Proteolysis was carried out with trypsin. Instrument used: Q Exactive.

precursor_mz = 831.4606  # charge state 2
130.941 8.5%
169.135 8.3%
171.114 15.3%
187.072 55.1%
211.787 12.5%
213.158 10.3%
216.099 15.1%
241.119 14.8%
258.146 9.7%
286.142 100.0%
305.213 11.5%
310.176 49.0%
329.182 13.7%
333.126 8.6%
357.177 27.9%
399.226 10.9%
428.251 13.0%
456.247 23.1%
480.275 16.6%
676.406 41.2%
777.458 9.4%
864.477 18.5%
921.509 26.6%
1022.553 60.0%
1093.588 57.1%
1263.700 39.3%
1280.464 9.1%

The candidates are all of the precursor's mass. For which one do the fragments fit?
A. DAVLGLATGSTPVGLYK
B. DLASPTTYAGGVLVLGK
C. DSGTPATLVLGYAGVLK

A, that is, DAVLGLATGSTPVGLYK.

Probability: 0.99
Ion assignments:
310.176,y2 +YK
480.275,y4 +GL
676.406,y6 +PV
777.458,y7 +T
864.477,y8 +S
921.509,y9 +G
1022.553,y10 +T
1093.588,y11 +A
1263.700,y13 +GL
187.072,b2 +DA
286.142,b3 +V
399.226,b4 +L
456.247,b5 +G
258.146,a3
428.251,a5
171.114,int AV